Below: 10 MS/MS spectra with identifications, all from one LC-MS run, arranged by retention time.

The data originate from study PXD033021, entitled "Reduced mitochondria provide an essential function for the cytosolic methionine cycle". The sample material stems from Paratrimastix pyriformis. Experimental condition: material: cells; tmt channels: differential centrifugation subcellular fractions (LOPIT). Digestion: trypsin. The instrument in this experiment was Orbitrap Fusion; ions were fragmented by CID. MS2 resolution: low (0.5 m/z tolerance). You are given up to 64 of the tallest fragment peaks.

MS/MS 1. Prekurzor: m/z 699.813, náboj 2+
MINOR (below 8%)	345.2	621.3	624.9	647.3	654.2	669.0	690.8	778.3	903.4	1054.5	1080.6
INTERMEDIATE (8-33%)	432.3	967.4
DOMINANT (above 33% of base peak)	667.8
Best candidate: [+229.1629]-DM[+15.9949]EAC[+57.0215]DIGSR
Assignment confidence: 0.90
Formula: C51[13C]4H92N15[15N]O22S2 | Source protein: Phosphoglycerate kinase (PGK, A0SNX2) | Residues the ladder does not order: M2-E3, A4-D6, I7-R10
Ion assignments:
m/z 432.3: y4
m/z 967.4: b6
m/z 690.8: parent-H2O++
m/z 345.2: b1
m/z 1054.5: y9
m/z 621.3: b3

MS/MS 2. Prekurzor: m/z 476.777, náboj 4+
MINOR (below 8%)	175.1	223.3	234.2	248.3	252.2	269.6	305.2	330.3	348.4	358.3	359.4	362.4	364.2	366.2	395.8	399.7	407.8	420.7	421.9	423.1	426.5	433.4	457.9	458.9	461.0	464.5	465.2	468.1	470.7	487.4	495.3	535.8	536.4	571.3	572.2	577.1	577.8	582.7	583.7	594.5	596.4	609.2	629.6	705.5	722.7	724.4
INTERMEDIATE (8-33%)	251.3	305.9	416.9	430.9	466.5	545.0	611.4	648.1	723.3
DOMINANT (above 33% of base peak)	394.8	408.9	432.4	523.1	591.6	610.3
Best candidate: [+229.1629]-GAHDLHIDVANK[+229.1629]R
Assignment confidence: 0.99
Formula: C77[13C]8H140N24[15N]2O23 | Source protein: Pyruvate, phosphate dikinase (PPDK, A0SNX6) | Residues the ladder does not order: G1-A2, V9-R13
Ion assignments:
m/z 432.4: y9+++
m/z 523.1: y7++
m/z 408.9: y5++
m/z 610.3: b4
m/z 394.8: y8+++
m/z 591.6: y8++
m/z 466.5: y6++
m/z 305.9: b4++
m/z 545.0: b8++
m/z 430.9: b6++
m/z 611.4: b4 iso1
m/z 723.3: b5
m/z 648.1: y9++
m/z 362.4: b5++
m/z 724.4: b5 iso1
m/z 248.3: b3++
m/z 495.3: b3
m/z 358.3: b2
m/z 487.4: b7++

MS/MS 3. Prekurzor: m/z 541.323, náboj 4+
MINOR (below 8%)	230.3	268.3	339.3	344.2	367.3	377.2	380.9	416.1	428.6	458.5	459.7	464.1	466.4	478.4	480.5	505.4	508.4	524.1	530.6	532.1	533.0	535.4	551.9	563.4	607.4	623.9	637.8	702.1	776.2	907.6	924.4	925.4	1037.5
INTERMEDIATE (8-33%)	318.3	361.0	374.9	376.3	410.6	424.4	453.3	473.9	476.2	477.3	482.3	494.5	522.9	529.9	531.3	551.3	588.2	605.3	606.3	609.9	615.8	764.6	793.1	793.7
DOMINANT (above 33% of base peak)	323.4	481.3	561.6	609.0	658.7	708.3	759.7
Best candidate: [+229.1629]-NHPGLVVDLVEDIRK[+229.1629]
Assignment confidence: 0.99
Formula: C91[13C]8H166N24[15N]2O27 | Source protein: Deoxyhypusine synthase (PAPYR_7741, A0ABQ8UEW5) | Residues the ladder does not order: V10-E11, I13-R14
Ion assignments:
m/z 561.6: y13+++
m/z 323.4: y3++
m/z 658.7: y9++
m/z 481.3: b2
m/z 759.7: b12++
m/z 708.3: y10++
m/z 609.0: y8++
m/z 424.4: b6++
m/z 374.9: b5++
m/z 764.6: y11++
m/z 318.3: b4++
m/z 551.3: y7++
m/z 482.3: b2 iso1
m/z 376.3: y1
m/z 473.9: b7++
m/z 531.3: b8++
m/z 793.1: y12++
m/z 453.3: a2
m/z 588.2: b9++
m/z 344.2: b1
m/z 702.1: b11++
m/z 380.9: y4++
m/z 377.2: y1 iso1

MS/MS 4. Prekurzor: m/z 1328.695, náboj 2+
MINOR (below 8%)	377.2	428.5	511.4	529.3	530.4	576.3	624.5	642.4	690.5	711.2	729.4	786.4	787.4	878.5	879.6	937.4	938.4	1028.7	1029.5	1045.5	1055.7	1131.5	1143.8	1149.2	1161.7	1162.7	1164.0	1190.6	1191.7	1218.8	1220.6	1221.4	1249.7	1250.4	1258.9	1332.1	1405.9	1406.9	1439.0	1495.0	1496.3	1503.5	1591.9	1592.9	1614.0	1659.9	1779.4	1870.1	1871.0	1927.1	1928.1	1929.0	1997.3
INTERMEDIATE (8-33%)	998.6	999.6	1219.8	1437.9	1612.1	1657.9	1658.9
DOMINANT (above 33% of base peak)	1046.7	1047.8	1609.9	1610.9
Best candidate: [+229.1629]-VVTISGPDGYIYDPAGMNAEK[+229.1629] selected as M+1
Assignment confidence: 0.99
Formula: C113[13C]8H189N25[15N]2O37S | Source protein: Glutamate dehydrogenase (PAPYR_6291, A0ABQ8UHX7) | Residues the ladder does not order: V1-V2, P7-D8, I11-Y12, P14-A15, G16-M17, A19-K21
Ion assignments:
m/z 1046.7: y8
m/z 1610.9: b13 iso1
m/z 1609.9: b13
m/z 1047.8: y8 iso1
m/z 1657.9: y13
m/z 998.6: b8
m/z 999.6: b8 iso1
m/z 1658.9: y13 iso1
m/z 1437.9: y11
m/z 529.3: b3
m/z 1218.8: b10
m/z 878.5: y6
m/z 690.5: y4
m/z 642.4: b4
m/z 1161.7: y9
m/z 786.4: b6
m/z 729.4: b5
m/z 1028.7: y8-H2O
m/z 624.5: b4-H2O
m/z 1162.7: y9 iso1
m/z 1439.0: y11 iso1
m/z 428.5: b2
m/z 1495.0: b12
m/z 1591.9: b13-H2O
m/z 511.4: b3-H2O
m/z 1190.6: a10
m/z 1927.1: y16
m/z 576.3: y3
m/z 1870.1: y15
m/z 1055.7: b9
m/z 1592.9: b13-H2O iso1

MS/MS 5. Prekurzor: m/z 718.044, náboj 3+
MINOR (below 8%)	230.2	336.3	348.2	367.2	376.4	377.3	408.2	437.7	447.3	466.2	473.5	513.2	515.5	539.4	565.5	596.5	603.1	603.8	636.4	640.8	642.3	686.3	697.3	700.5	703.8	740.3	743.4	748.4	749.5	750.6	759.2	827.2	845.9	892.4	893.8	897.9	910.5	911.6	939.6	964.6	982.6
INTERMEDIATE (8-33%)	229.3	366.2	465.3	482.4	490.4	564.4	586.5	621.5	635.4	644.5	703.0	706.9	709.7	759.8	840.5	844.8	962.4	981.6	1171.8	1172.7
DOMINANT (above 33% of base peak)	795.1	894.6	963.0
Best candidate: [+229.1629]-FEDTSTAPYYLAVVHPL
Assignment confidence: 0.99
Formula: C99[13C]4H151N20[15N]O29 | Source protein: RRM domain-containing protein (PAPYR_6800, A0ABQ8UEJ0) | Residues the ladder does not order: F1-T6, P8-Y9, P16-L17
Ion assignments:
m/z 795.1: b12++
m/z 844.8: b13++
m/z 706.9: y13-H2O++
m/z 586.5: y10++
m/z 759.8: b11++
m/z 962.4: b15++
m/z 564.4: y5
m/z 229.3: y2
m/z 366.2: y3
m/z 981.6: b7
m/z 635.4: y6
m/z 703.0: b10++
m/z 621.5: b9++ or b3
m/z 465.3: y4
m/z 1171.8: y10
m/z 982.6: b7 iso1
m/z 565.5: y5 iso1
m/z 911.6: y8
m/z 748.4: y7
m/z 910.5: b6
m/z 636.4: y6 iso1
m/z 749.5: y7 iso1
m/z 367.2: y3 iso1

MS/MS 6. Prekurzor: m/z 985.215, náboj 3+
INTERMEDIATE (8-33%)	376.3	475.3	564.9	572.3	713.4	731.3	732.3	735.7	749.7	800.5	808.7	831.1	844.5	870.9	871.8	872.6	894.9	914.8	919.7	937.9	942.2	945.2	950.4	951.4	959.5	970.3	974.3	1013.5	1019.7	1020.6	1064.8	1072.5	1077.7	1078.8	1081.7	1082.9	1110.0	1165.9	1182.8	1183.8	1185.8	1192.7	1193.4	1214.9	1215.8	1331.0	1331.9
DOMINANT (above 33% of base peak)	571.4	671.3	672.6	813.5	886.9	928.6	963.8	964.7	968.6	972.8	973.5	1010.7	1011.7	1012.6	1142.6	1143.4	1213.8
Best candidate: [+229.1629]-LLN[+0.9840]GLYDGHPWQFTAPLEPVVK[+229.1629]
Assignment confidence: 0.95
Formula: C135[13C]8H215N29[15N]2O36 | Source protein: Glycosyl group 1 family protein (PAPYR_8754, A0ABQ8UA14) | Residues the ladder does not order: L1-N3, G4-D7, G8-H9, P10-F13, P16-L17, P19-V20
Ion assignments:
m/z 1010.7: y7
m/z 671.3: y4
m/z 1142.6: b18++
m/z 886.9: b13++
m/z 1213.8: b9
m/z 972.8: b15++
m/z 571.4: b3
m/z 1081.7: y8
m/z 1214.9: b9 iso1
m/z 1019.7: b7
m/z 1077.7: b17++
m/z 800.5: y5
m/z 1182.8: y9
m/z 376.3: y1
m/z 572.3: b3 iso1
m/z 475.3: y2

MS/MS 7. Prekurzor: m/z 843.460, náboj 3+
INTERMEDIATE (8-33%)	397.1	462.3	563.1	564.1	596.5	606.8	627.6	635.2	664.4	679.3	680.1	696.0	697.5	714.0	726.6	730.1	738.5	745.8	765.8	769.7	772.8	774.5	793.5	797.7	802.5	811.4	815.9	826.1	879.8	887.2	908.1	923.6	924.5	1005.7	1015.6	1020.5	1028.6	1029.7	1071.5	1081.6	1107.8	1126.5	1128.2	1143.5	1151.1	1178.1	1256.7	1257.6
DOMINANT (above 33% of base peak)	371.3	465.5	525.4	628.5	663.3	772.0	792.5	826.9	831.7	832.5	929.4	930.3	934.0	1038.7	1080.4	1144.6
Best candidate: [+229.1629]-PVVATLLDSFLDVHEYEPVR
Assignment confidence: 0.99
Formula: C114[13C]4H183N26[15N]O34 | Source protein: Uncharacterized protein (PAPYR_1802, A0ABQ8US66) | Residues the ladder does not order: P1-V3, S9-F10, H14-E15, Y16-E17, V19-R20
Ion assignments:
m/z 792.5: y6 or b6-H2O
m/z 929.4: y7
m/z 934.0: b15++
m/z 663.3: y5
m/z 930.3: y7 iso1
m/z 1038.7: b8
m/z 525.4: b3
m/z 371.3: y3
m/z 465.5: y7++
m/z 1028.6: y8
m/z 1143.5: y9
m/z 664.4: y5 iso1
m/z 924.5: b15-H2O++
m/z 1256.7: y10
m/z 745.8: y12++
m/z 596.5: b4
m/z 1128.2: b18++
m/z 923.6: b7
m/z 697.5: b5

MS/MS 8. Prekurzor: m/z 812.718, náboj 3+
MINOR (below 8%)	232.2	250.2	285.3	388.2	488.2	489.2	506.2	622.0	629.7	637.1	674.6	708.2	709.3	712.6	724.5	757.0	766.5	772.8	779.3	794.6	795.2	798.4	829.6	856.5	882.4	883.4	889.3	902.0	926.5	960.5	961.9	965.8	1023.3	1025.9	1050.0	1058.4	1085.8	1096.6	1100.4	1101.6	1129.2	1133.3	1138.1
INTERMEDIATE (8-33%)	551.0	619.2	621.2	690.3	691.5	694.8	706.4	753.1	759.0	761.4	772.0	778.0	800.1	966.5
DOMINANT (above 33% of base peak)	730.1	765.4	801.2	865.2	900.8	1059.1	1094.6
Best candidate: [+229.1629]-GFGYVEFASAEAAQAAMNAASGS
Assignment confidence: 0.90
Formula: C103[13C]4H159N26[15N]O36S | Source protein: Nucleolin S homeolog (PAPYR_8034, A0ABQ8UBH7) | Residues the ladder does not order: G1-V5, F7-A8, S9-E11, Q14-A15, N18-A19, S21-S23
Ion assignments:
m/z 730.1: b12++
m/z 865.2: b15++
m/z 900.8: b16++
m/z 765.4: b13++
m/z 753.1: b5
m/z 551.0: b8++
m/z 694.8: b11++
m/z 690.3: y8-H2O
m/z 619.2: y7-H2O
m/z 761.4: y9-H2O
m/z 637.1: y7
m/z 1100.4: b8
m/z 488.2: y6-H2O
m/z 1058.4: b19++
m/z 708.2: y8
m/z 506.2: y6
m/z 250.2: y3
m/z 889.3: y10-H2O
m/z 882.4: b6

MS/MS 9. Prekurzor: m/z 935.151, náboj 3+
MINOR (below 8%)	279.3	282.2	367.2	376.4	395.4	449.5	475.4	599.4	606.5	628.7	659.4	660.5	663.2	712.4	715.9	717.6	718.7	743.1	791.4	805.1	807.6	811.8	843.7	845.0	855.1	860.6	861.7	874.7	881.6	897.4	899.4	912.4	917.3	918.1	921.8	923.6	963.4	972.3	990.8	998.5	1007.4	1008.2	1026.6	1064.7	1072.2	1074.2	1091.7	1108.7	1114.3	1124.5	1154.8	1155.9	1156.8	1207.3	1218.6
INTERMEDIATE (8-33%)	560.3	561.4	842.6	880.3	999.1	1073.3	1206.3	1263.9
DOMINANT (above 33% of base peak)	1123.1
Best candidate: [+229.1629]-GAQILNAEQGGGQC[+57.0215]VETAMVPAILF
Assignment confidence: 0.90
Formula: C119[13C]4H200N31[15N]O38S2 | Source protein: Succinate-semialdehyde dehydrogenase, mitochondrial (PAPYR_4398, A0ABQ8UMG2) | Residues the ladder does not order: G1-I4, N6-A7, G10-C14, E16-T17, A18-M19, P21-A22, L24-F25
Ion assignments:
m/z 560.3: y5
m/z 1073.3: b19++
m/z 1206.3: b22++
m/z 561.4: y5 iso1
m/z 659.4: y6
m/z 807.6: b14++
m/z 279.3: y2
m/z 1091.7: y10
m/z 1026.6: b8
m/z 660.5: y6 iso1
m/z 599.4: b4
m/z 861.7: y8
m/z 1154.8: b9
m/z 897.4: b7
m/z 712.4: b5

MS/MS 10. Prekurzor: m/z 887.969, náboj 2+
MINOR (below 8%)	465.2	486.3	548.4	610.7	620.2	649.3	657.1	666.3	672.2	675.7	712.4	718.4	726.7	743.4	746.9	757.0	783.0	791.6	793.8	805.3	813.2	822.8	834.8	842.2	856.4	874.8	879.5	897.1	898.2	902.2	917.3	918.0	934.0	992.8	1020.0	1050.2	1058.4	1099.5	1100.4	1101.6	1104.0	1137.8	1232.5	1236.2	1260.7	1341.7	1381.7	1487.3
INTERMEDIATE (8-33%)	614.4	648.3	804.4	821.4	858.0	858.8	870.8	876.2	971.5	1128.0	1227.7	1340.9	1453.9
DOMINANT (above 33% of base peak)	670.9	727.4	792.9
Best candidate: [+229.1629]-TEGMPLLQQILMGD
Assignment confidence: 0.99
Formula: C74[13C]4H132N17[15N]O24S2 | Source protein: E3 ubiquitin-protein ligase HERC2 (PAPYR_6903, A0ABQ8UH86) | Residues the ladder does not order: T1-M4, P5-L7, M12-D14
Ion assignments:
m/z 727.4: b5-H2O
m/z 971.5: b7
m/z 1340.9: b10
m/z 1453.9: b11
m/z 804.4: y7
m/z 648.3: b4
m/z 1227.7: b9
m/z 1099.5: b8
m/z 805.3: y7 iso1
m/z 548.4: y5
m/z 649.3: b4 iso1
m/z 1100.4: b8 iso1
m/z 1341.7: b10 iso1
m/z 620.2: a4